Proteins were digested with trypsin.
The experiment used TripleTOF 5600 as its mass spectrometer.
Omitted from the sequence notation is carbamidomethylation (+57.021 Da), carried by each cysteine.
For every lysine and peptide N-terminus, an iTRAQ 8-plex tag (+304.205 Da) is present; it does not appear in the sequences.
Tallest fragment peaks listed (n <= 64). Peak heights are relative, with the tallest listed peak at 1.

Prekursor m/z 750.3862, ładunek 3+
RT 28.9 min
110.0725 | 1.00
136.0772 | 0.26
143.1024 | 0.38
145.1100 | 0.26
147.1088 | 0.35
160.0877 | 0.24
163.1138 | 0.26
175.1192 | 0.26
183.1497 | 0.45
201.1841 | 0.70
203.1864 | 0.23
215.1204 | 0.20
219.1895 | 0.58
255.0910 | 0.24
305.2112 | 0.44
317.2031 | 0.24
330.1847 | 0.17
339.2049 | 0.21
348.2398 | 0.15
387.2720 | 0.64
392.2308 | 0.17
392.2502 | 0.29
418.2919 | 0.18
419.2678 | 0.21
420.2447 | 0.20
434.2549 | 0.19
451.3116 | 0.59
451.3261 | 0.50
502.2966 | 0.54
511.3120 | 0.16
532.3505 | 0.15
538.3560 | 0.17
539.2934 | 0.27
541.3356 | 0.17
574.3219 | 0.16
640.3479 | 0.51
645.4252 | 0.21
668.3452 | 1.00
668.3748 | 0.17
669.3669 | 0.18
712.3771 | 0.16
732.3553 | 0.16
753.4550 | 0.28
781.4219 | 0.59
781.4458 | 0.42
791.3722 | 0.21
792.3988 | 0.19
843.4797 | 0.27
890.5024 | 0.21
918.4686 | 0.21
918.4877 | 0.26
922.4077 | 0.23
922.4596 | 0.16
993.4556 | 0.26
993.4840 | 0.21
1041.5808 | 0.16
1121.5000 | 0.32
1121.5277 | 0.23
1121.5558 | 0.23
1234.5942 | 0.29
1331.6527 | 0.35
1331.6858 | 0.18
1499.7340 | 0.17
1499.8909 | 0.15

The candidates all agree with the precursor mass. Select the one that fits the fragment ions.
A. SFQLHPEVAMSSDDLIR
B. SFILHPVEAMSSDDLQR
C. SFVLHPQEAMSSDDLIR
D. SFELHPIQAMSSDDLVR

Candidate D, SFELHPIQAMSSDDLVR. Matched b and y fragment ions: 2 for A, 2 for B, 2 for C and 11 for D.

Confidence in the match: 99%
Matched peaks:
Imm-H: 110.0725
b3: 668.3452
y3: 387.2720
y4: 502.2966
tag ion: 305.2112
b4: 781.4458
y12: 1331.6527
b1: 392.2502
y11: 1234.5942
y9: 993.4556
b5: 918.4877
y1: 175.1192
y10: 1121.5277
a5: 890.5024
a2: 511.3120